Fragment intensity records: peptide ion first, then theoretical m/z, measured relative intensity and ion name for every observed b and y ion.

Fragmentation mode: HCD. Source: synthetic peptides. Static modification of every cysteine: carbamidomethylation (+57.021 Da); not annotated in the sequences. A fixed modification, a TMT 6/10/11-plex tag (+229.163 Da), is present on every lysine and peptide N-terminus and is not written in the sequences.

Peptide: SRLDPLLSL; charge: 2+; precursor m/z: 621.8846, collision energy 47
BEGIN PEAKS
- 132.102: 0.050 [y1]
- 219.134: 0.080 [y2]
- 317.202: 0.020 [b1]
- 351.211: 1.000 [b4^2]
- 399.737: 0.100 [b5^2]
- 456.279: 0.140 [b6^2]
- 473.303: 0.040 [b2]
- 586.387: 0.020 [b3]
- 701.414: 0.100 [b4]
- 798.467: 0.010 [b5]
- 911.551: 0.010 [b6]
END PEAKS

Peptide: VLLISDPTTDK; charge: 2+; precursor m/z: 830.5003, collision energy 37
BEGIN PEAKS
- 329.239: 0.690 [b1]
- 376.276: 0.700 [y1]
- 442.323: 0.740 [b2]
- 491.303: 0.120 [y2]
- 555.407: 0.710 [b3]
- 592.350: 0.120 [y3]
- 668.491: 0.250 [b4]
- 693.398: 0.050 [y4]
- 755.523: 0.090 [b5]
- 790.451: 1.000 [y5]
- 870.550: 0.410 [b6]
- 905.478: 0.070 [y6]
- 992.510: 0.170 [y7]
- 1105.594: 0.090 [y8]
- 1218.678: 0.060 [y9]
- 1284.725: 0.030 [b10]
- 1331.762: 0.050 [y10]
END PEAKS

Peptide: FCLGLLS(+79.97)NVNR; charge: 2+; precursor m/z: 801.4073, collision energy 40
BEGIN PEAKS
- 175.119: 1.000 [y1]
- 289.162: 0.160 [y2]
- 377.239: 0.820 [b1]
- 388.230: 0.150 [y3]
- 502.273: 0.230 [y4]
- 537.269: 0.880 [b2]
- 650.353: 0.370 [b3]
- 707.375: 0.840 [b4]
- 820.459: 0.910 [b5]
- 933.543: 0.160 [b6]
END PEAKS

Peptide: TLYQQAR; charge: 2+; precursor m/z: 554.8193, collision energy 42
BEGIN PEAKS
- 175.119: 1.000 [y1]
- 246.156: 0.110 [y2]
- 331.218: 0.360 [b1]
- 374.215: 0.160 [y3]
- 444.302: 0.840 [b2]
- 502.273: 0.100 [y4]
- 607.365: 0.780 [b3]
- 665.337: 0.280 [y5]
- 735.424: 0.510 [b4]
- 778.421: 0.260 [y6]
- 863.482: 0.210 [b5]
END PEAKS

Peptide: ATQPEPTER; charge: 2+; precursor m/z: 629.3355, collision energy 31
BEGIN PEAKS
- 175.119: 0.450 [y1]
- 301.207: 0.180 [b1]
- 304.162: 0.050 [y2]
- 402.255: 0.120 [b2]
- 502.262: 0.630 [y4]
- 530.314: 0.450 [b3]
- 728.357: 0.380 [y6]
- 756.409: 1.000 [b5]
- 856.416: 0.070 [y7]
- 954.509: 0.090 [b7]
- 957.464: 0.280 [y8]
- 1083.552: 0.300 [b8]
END PEAKS

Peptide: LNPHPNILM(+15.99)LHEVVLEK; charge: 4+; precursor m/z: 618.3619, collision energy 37
BEGIN PEAKS
- 343.254: 0.030 [b1]
- 346.208: 0.030 [b4^2]
- 376.276: 0.150 [y1]
- 451.756: 0.030 [b6^2]
- 457.297: 0.150 [b2]
- 505.318: 0.130 [y2]
- 508.298: 0.040 [b7^2]
- 509.289: 0.060 [b11^3]
- 541.824: 0.010 [y7^2]
- 552.303: 0.090 [b12^3]
- 554.350: 0.050 [b3]
- 564.840: 0.040 [b8^2]
- 585.326: 0.030 [b13^3]
- 598.366: 0.010 [y8^2]
- 618.402: 1.000 [y3]
- 638.358: 0.090 [b9^2]
- 691.409: 0.110 [b4]
- 694.900: 0.050 [b10^2]
- 717.471: 0.130 [y4]
- 763.429: 0.020 [b11^2]
- 816.539: 0.070 [y5]
- 890.516: 0.020 [y13^2]
- 945.582: 0.050 [y6]
- 1082.641: 0.030 [y7]
END PEAKS